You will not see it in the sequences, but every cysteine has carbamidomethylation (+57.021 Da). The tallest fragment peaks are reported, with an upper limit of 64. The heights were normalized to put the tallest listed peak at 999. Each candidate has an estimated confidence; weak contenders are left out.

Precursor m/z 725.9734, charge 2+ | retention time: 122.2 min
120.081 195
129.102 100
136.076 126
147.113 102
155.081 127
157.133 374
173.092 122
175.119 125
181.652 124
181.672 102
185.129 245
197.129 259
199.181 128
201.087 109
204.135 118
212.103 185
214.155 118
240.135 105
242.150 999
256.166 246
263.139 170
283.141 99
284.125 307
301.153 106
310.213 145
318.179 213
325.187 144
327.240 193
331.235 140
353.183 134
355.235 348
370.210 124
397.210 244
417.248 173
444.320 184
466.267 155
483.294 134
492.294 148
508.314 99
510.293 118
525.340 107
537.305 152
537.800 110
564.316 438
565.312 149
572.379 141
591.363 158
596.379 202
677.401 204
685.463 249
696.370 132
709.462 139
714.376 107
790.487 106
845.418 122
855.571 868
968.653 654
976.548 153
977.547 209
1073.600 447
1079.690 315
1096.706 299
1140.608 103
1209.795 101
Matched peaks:
m/z 147.113: y1
m/z 331.235: y3
m/z 444.320: y4
m/z 572.379: y5
m/z 685.463: y6
m/z 855.571: y8
m/z 968.653: y9
m/z 1096.706: y10
m/z 1209.795: y11
m/z 242.150: b3
m/z 355.235: b4
m/z 483.294: b5
m/z 596.379: b6
m/z 129.102: y1-H2O
m/z 1079.690: y10-NH3
m/z 466.267: b5-NH3
m/z 214.155: a3
m/z 327.240: a4
Best match: GALLQLGLLQLALK
Assignment confidence: 99%
Modified residues: none | Chemical formula: C68H123N17O17 | Explained intensity: 41% | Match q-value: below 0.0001 | From protein: Serine--tRNA ligase (serS, P9WFT7) | Species: Mycobacterium tuberculosis | Observed mass: 1449.932 Da
Likely also present: ALAAGASTAMLGSLLAGTAEAPGELIFVNGK (4+), giving b2 185.129, y2 204.135, b3 256.166, y3 318.179, y4 417.248, y5 564.316, y6 677.401, b9 714.376, y7 790.487, b10 845.418, y9 976.548, y10 1073.600

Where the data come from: Species: Mycobacterium tuberculosis H37Rv. Proteolytic enzyme: trypsin. The instrument used was Orbitrap Eclipse.